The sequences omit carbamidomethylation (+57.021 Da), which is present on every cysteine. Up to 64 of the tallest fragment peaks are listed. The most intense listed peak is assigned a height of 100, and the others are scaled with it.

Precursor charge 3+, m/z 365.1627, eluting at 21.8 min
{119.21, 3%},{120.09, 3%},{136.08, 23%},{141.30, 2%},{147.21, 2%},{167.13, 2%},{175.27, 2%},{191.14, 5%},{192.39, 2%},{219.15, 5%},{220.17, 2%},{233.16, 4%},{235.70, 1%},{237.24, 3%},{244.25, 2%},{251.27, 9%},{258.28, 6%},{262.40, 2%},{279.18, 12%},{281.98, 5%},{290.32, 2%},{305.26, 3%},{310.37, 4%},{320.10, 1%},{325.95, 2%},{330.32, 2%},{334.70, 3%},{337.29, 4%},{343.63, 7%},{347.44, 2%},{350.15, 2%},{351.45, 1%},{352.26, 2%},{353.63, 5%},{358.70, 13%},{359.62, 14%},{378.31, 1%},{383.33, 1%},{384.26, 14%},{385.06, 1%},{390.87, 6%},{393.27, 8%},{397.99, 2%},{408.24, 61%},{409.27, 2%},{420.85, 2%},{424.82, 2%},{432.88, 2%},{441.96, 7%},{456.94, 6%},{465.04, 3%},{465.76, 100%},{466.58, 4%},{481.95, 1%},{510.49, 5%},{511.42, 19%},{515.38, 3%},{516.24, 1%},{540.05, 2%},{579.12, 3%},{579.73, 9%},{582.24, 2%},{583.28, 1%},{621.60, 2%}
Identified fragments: 175.27 = y1 +R, 393.27 = y3 +MS, 358.70 = y6^2+ +HGE, 408.24 = y7^2+ +V, 465.76 = y8^2+ +D, 279.18 = b2 +YD, 515.38 = b4 +VH, 258.28 = b4^2+, 244.25 = y2-H2O, 251.27 = a2, 359.62 = precursor-H2O^3+, 136.08 = immonium Y, 516.24 = b4 iso1
Best hit: YDVHGEMSR
Assignment confidence: firm
Other possibilities: none
Calculated monoisotopic mass: 1092.4658 Da | Order taken from the database: G5-E6, M7-S8

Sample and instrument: The sample material stems from Arabidopsis thaliana. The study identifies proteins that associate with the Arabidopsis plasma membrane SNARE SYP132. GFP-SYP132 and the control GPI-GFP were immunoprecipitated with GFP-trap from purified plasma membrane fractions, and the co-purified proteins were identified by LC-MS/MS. Sample details: material: plasma membrane fraction, GFP-trap co-immunoprecipitate. The peptides come from proteins digested with trypsin. Instrument = LTQ Orbitrap Elite; fragmentation = CID. Expect fragment mass errors of up to 0.5 m/z.